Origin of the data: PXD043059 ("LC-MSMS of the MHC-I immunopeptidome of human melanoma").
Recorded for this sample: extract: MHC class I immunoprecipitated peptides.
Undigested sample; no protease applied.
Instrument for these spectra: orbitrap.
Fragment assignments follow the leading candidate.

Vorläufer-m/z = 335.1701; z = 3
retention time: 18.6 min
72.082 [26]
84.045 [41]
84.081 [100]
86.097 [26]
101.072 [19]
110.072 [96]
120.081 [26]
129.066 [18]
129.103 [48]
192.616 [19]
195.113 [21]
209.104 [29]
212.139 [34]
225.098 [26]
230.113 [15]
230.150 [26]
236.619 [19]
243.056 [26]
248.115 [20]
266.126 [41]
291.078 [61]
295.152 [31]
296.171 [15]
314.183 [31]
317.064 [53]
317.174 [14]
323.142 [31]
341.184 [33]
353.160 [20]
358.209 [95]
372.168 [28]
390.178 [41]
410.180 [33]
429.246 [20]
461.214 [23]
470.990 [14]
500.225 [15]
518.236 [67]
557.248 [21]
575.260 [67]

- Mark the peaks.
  {"84.045": "Q-NH3 immonium", "84.081": "K-NH3 immonium", "101.072": "Q immonium", "110.072": "H immonium", "120.081": "F immonium", "129.066": "int. AG", "209.104": "int. AH", "212.139": "b2-H2O", "225.098": "int. HS", "230.113": "int. TQ", "230.150": "b2", "266.126": "int. GAH", "341.184": "b3-NH3", "353.160": "int. GAHS", "358.209": "b3", "372.168": "y3-H2O", "390.178": "y3", "429.246": "b4", "461.214": "y4", "500.225": "y5-H2O", "518.236": "y5", "557.248": "y6-H2O", "575.260": "y6"}

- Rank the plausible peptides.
  KTQAGGAHSF, 99%

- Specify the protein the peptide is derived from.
  Ventricular zone-expressed PH domain-containing protein homolog 1 (VEPH1, Q14D04), residues 648 to 657.

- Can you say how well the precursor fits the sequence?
  m/z (calc) = 335.1700; error = +0.2 ppm.

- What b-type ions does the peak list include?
  b2, b3 and b4.

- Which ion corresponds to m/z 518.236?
  What appears at m/z 518.236 is y5, namely the last 5 residues (GAHSF), charge 1+.